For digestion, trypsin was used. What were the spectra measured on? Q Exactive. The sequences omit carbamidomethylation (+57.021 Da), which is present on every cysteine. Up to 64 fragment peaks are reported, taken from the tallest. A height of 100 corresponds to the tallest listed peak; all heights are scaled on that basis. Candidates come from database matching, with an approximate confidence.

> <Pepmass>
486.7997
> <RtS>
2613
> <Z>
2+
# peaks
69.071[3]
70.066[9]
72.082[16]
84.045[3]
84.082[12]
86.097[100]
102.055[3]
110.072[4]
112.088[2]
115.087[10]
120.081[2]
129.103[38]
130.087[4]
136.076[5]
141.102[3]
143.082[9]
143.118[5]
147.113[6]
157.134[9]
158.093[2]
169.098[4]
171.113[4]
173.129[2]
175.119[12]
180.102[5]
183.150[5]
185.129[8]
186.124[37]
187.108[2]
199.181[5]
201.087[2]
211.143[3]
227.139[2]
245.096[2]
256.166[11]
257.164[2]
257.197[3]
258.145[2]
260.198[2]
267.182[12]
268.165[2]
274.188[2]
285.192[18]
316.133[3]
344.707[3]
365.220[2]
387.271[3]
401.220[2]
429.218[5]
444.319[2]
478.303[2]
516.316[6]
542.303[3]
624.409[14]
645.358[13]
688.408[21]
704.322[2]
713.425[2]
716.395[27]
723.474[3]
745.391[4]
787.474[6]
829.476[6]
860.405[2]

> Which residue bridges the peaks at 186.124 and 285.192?
The observed gap, 99.068, agrees with the residue mass of valine (V), 99.068.

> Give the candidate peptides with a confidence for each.
GKVPM(ox)ALLK
Match confidence: 99%

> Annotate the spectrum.
70.066 = Imm-P | 72.082 = Imm-V | 84.082 = Imm-K-17 | 86.097 = Imm-L/I | 129.103 = y1-18 | 130.087 = y1-17 | 147.113 = y1 | 157.134 = int. AL-28 | 169.098 = b2-17 | 185.129 = int. AL | 186.124 = b2 | 245.096 = int. PM(ox) | 257.197 = a3 | 260.198 = y2 | 267.182 = b3-18 | 268.165 = b3-17 | 285.192 = b3 | 316.133 = int. PM(ox)A | 344.707 = y6^2 | 365.220 = b4-17 | 429.218 = int. PM(ox)AL | 444.319 = y4 | 542.303 = int. PM(ox)ALL | 624.409 = y6-64 | 688.408 = y6 | 723.474 = y7-64 | 787.474 = y7